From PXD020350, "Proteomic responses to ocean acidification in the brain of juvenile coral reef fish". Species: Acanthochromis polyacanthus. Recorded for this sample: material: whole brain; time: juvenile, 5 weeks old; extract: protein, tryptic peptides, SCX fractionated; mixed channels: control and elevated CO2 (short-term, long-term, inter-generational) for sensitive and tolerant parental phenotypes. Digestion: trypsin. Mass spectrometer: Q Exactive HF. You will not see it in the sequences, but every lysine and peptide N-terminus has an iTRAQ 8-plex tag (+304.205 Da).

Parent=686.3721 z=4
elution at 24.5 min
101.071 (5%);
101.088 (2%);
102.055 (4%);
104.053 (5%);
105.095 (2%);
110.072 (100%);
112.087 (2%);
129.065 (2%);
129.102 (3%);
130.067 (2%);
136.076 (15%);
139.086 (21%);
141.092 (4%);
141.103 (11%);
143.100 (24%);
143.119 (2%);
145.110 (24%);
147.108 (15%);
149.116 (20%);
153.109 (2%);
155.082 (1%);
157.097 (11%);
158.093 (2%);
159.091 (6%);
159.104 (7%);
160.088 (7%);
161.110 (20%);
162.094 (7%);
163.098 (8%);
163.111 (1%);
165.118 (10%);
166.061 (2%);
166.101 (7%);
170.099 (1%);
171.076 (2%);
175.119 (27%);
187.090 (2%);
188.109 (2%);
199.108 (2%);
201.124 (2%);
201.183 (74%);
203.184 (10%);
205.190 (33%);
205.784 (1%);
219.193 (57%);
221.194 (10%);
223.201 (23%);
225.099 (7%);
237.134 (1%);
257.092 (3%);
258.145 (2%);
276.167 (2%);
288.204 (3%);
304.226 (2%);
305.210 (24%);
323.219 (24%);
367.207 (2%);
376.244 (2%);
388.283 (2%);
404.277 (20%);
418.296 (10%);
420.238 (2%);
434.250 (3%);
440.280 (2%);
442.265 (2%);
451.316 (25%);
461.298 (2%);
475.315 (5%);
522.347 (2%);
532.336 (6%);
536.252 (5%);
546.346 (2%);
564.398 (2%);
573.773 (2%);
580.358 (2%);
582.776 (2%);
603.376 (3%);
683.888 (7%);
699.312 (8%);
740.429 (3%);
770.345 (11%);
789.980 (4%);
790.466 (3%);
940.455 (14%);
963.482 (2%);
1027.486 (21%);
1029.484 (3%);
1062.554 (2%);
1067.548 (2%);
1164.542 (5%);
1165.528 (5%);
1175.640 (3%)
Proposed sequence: VAGASEKDIVHSGLAYTMER
Chance of being right: 99%
Modified residues: only the fixed ones; Error: -1.4 ppm; Share of listed intensity explained: 34%; Order not fixed by the main ion series: S5-D8, G13-L14, T17-E19
Assigned peaks:
110.07: immonium H
175.12: y1
305.21: whole tag
1027.49: y9
404.28: b1
136.08: immonium Y
940.46: y8
770.35: y6
699.31: y5
683.89: b8++
532.34: b3
1164.54: y10
475.32: b2
104.05: immonium M
536.25: y4
102.06: immonium E
789.98: b10++
603.38: b4
740.43: b9++
158.09: y1-NH3
573.77: y10-H2O++
582.78: y10++
112.09: immonium R-NH3
258.15: internal-SGL